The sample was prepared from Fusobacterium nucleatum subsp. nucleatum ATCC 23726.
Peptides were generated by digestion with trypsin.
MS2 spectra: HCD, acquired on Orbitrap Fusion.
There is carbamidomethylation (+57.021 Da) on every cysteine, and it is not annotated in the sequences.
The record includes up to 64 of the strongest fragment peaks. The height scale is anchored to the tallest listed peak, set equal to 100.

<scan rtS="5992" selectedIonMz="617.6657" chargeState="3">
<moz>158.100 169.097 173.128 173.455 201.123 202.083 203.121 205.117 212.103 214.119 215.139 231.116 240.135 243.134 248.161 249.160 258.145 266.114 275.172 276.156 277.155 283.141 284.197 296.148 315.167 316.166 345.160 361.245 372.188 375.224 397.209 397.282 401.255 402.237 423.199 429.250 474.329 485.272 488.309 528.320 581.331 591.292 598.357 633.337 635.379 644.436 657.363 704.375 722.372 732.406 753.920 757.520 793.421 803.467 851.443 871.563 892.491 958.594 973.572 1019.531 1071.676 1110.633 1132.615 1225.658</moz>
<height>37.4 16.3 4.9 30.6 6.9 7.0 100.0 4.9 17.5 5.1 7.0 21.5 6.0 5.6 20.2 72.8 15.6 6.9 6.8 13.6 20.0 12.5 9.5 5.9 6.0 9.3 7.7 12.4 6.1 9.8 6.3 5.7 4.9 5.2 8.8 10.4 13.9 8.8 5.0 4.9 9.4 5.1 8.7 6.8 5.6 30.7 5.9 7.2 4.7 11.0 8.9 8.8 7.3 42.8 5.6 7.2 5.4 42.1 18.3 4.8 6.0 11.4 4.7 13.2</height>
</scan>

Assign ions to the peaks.
203.121 = a2 | 231.116 = b2 | 258.145 = y2-H2O | 276.156 = y2 | 283.141 = int(NPA) | 316.166 = int(PAF) | 345.160 = b3 | 375.224 = y3 | 397.209 = int(PAIN[Deamidated]) | 402.237 = y7(2+) | 423.199 = int(IN[Deamidated]HG) | 429.250 = int(LPAF) | 488.309 = y4 | 528.320 = int(PAFLV) | 591.292 = int(PAIN[Deamidated]HG) | 635.379 = y5 | 657.363 = int(PAFLVE) | 753.920 = y14(2+) | 803.467 = y7 | 973.572 = y9 | 1110.633 = y10 | 1225.658 = y11

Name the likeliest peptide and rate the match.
{"MVNPAIN[Deamidated]HGLPAFLVEK": 0.98}